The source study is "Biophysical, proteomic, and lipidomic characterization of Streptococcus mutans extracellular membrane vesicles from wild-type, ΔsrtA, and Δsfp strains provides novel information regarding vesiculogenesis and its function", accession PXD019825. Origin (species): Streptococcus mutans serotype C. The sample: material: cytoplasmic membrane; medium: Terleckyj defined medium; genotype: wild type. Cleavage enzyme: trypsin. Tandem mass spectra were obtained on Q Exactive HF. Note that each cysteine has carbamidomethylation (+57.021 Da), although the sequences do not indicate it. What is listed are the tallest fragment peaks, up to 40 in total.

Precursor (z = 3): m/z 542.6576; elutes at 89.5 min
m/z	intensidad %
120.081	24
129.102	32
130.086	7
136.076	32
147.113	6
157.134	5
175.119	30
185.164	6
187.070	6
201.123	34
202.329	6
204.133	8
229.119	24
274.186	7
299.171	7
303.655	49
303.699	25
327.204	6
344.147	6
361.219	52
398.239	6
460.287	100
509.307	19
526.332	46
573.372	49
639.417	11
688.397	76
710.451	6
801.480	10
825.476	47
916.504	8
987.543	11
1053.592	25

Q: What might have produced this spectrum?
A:
1. KAINVLADLDIVSVR, 0.99

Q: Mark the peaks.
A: 175.12 = y1, 187.07 = AD internal, 201.12 = DL-28 internal, 229.12 = DL internal, 274.19 = y2, 299.17 = AIN internal, 327.20 = INV internal, 344.15 = DLD internal, 361.22 = y3, 398.24 = AINV internal, 460.29 = y4, 509.31 = b5-17, 526.33 = b5, 573.37 = y5, 639.42 = b6, 688.40 = y6, 710.45 = b7, 801.48 = y7, 825.48 = b8, 916.50 = y8, 987.54 = y9, 1053.59 = b10

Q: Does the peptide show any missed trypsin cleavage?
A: Count: 1. Location: after K1.

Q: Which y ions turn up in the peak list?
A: y1, y2, y3, y4, y5, y6, y7, y8 and y9.

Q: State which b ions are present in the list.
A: b5, b6, b7, b8 and b10.

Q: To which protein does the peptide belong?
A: GntR family transcriptional regulator (IGS65_002930, A0AAX1K4J9), residues 54 to 68.